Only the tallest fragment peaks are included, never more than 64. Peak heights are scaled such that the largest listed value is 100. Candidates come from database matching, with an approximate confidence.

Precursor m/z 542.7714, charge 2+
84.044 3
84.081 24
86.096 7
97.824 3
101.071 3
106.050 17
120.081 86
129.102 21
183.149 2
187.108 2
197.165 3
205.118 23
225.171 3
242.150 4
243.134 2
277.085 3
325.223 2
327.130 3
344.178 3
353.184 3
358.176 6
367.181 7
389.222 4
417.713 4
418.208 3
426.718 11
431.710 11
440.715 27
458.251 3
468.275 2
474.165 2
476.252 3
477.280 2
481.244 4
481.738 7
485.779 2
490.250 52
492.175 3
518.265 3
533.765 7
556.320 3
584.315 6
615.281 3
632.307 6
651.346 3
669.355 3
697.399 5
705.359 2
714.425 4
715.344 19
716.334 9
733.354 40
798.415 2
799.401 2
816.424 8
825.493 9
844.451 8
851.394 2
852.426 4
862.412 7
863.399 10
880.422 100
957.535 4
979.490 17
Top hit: KLM(+15.99)ENTFVS - firm
Mods: oxidation on M3
Matched intensity: 80%
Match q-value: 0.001
Protein match: DNA replication ATP-dependent helicase/nuclease DNA2 (DNA2, P51530)
Precursor neutral mass: 1083.528 Da
Fragment assignments:
84.044 3 imm. E-H2O
84.081 24 imm. K-NH3
86.096 7 imm. L/I
97.824 3 unassigned
101.071 3 unassigned
106.050 17 y1
120.081 86 imm. F
129.102 21 unassigned
183.149 2 unassigned
187.108 2 y2-H2O
197.165 3 unassigned
205.118 23 y2
225.171 3 unassigned
242.150 4 unassigned
243.134 2 unassigned
277.085 3 internal-M(+15.99)E
325.223 2 b3-CH4SO
327.130 3 unassigned
344.178 3 unassigned
353.184 3 unassigned
358.176 6 b6-H2O^2
367.181 7 b6^2
389.222 4 b3
417.713 4 unassigned
418.208 3 unassigned
426.718 11 unassigned
431.710 11 b7-H2O^2
440.715 27 b7^2
458.251 3 unassigned
468.275 2 unassigned
474.165 2 unassigned
476.252 3 unassigned
477.280 2 unassigned
481.244 4 b8-H2O^2
481.738 7 b8-NH3^2
485.779 2 unassigned
490.250 52 b8^2
492.175 3 internal-M(+15.99)ENT
518.265 3 b4
533.765 7 p-H2O^2
556.320 3 unassigned
584.315 6 unassigned
615.281 3 b5-NH3
632.307 6 b5
651.346 3 unassigned
669.355 3 b6-CH4SO
697.399 5 unassigned
705.359 2 a6
714.425 4 unassigned
715.344 19 b6-H2O
716.334 9 b6-NH3
733.354 40 b6
798.415 2 unassigned
799.401 2 unassigned
816.424 8 b7-CH4SO
825.493 9 unassigned
844.451 8 unassigned
851.394 2 unassigned
852.426 4 a7
862.412 7 b7-H2O
863.399 10 b7-NH3
880.422 100 b7
957.535 4 unassigned
979.490 17 b8

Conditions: The sample material stems from Homo sapiens. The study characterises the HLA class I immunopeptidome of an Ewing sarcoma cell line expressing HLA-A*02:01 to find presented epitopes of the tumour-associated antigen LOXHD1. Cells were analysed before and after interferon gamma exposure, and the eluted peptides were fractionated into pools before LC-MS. Sample conditions: run type: fraction series; strain: SK-N-MC expressing HLA-A*02:01; material: cells; health: Ewing sarcoma; treatment: interferon gamma; dose: 100 IU/mL; time: 24 h; extract: HLA class I peptides (bb7.2 immunoprecipitation); fraction: 7. Protease treatment was omitted before the peptides were measured. MS2 spectra: HCD, acquired on Orbitrap Fusion.